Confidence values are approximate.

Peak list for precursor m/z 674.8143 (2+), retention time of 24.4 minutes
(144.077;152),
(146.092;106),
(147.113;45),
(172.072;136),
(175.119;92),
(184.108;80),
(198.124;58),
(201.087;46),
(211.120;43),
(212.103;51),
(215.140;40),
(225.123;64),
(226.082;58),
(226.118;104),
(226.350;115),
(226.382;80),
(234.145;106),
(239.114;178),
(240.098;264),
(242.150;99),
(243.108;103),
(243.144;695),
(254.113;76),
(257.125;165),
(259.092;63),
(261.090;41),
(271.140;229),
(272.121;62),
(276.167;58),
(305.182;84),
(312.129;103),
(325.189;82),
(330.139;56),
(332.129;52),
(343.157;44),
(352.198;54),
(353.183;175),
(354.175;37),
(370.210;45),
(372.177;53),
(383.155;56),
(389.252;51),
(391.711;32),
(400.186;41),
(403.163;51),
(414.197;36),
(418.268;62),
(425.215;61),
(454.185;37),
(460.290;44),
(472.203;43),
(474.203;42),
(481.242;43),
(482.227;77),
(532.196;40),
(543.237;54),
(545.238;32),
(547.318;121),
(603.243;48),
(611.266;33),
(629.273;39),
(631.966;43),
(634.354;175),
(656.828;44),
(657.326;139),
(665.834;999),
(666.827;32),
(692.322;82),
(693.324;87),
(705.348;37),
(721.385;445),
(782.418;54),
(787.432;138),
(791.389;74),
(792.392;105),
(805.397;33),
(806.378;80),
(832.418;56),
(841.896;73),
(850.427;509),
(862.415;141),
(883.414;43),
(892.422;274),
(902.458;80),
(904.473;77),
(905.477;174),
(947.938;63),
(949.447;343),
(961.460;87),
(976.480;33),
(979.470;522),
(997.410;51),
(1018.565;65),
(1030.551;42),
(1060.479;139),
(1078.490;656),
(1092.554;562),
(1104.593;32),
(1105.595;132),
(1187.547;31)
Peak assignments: 243.144 (a2), 1078.490 (y10), 949.447 (y9), 271.140 (b2), 144.077 (a1), 862.415 (y8), 1060.479 (y10-H2O), 172.072 (b1), 234.145 (y2), 305.182 (y3), 254.113 (b2-NH3), 418.268 (y4), 383.155 (b3-NH3), 372.177 (int(EEL)), 147.113 (y1), 400.186 (b3), 805.397 (y7)
Candidate: (+57.02)-NVESGEEELASK, probability 0.75

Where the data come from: organism=Homo sapiens. The study tests whether a molecular glue-based PROTAC (CV2a), linking a 14-3-3/ERα stabilizer to a VHL ligand, stabilizes the 14-3-3/ERα complex in cells. MCF7 cells were treated with vehicle (DMSO) or 10 µM CV2a for 6 or 24 h, and endogenous 14-3-3 was immunoprecipitated and its interactors were profiled by label-free LC-MS/MS. Pan-14-3-3 antibody immunoprecipitation from 1 mg lysate on protein A/G magnetic beads, on-bead trypsin digestion, C18 desalting; nanoLC C18 50 cm, 68 min gradient, Orbitrap Exploris 480, DDA HCD positive mode. Enzymatic digestion was performed using trypsin. These are HCD spectra acquired on Orbitrap Exploris 480.